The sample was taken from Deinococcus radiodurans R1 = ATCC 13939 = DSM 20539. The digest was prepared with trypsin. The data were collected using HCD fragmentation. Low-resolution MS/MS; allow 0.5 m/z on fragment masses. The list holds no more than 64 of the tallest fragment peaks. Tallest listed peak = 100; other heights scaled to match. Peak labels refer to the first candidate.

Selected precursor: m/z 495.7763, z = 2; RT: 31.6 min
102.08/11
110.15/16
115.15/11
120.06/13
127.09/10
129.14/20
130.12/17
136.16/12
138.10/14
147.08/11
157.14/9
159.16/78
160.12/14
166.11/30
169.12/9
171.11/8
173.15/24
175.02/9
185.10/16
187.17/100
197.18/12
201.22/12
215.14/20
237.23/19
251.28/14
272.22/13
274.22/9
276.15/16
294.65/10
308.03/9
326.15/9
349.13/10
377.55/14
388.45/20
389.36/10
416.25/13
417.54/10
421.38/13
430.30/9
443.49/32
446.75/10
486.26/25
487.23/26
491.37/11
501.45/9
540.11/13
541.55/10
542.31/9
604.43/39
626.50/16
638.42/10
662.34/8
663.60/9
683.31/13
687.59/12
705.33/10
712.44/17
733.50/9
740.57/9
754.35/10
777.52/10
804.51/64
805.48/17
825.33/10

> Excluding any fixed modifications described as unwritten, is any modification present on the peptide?
No, none.

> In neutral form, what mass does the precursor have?
With 1.00728 as the proton mass, (m/z − 1.00728) × 2 = 989.538 Da.

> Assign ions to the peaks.
147.08 -> y1 +K | 276.15 -> y2 +E | 491.37 -> y4 +NT | 604.43 -> y5 +L | 804.51 -> y7 +TV | 187.17 -> b2 +SV | 129.14 -> y1-18 | 443.49 -> y8-18^2 | 169.12 -> b2-18 | 159.16 -> a2 | 805.48 -> y7 isotope

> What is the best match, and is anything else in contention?
SVTVLNTEK
Chance of being right: 98%